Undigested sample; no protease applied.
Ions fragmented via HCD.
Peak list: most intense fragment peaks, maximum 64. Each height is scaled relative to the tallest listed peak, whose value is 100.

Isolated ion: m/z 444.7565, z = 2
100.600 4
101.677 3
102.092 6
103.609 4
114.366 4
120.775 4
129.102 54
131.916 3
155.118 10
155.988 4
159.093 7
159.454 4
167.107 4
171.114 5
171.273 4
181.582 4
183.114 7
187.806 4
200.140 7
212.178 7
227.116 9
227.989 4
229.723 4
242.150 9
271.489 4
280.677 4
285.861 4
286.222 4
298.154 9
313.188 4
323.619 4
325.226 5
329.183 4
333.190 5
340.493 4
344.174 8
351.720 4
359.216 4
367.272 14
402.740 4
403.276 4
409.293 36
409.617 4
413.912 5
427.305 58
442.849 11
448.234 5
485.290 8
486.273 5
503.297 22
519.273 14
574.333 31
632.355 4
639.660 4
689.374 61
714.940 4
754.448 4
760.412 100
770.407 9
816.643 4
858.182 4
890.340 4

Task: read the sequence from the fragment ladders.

The precursor is at m/z 444.7565, its charge is 2+, and its neutral mass is 887.498 Da.

y series, C-terminal end first, starting from the mass of water plus a proton (19.018):
y? 448.234: +429.216 = residues left unassigned
y? 519.273: +71.039 = A
y? 632.355: +113.082 = L/I
y? 689.374: +57.019 = G
y? 760.412: +71.038 = A
Spacing between the final y ion and MH+: 128.09 = K

Putting the steps together: KAGLA<gap 429.216>. This is not a full sequence. L stands for leucine or isoleucine, which have the same mass.

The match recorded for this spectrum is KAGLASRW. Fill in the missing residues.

- SRW: calculated 429.212, observed 429.216
Total: 887.498 Da calculated, 887.498 Da from the precursor.

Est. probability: 99%
What each peak is: 760.412 = y7+, 689.374 = y6+, 519.273 = y4+, 242.150 = int AGL, 344.174 = y2-NH3+, 183.114 = b2-NH3+, 200.140 = b2+, 159.093 = W immonium, 448.234 = y3+, 632.355 = y5+, 329.183 = int GLAS, 313.188 = int AGLA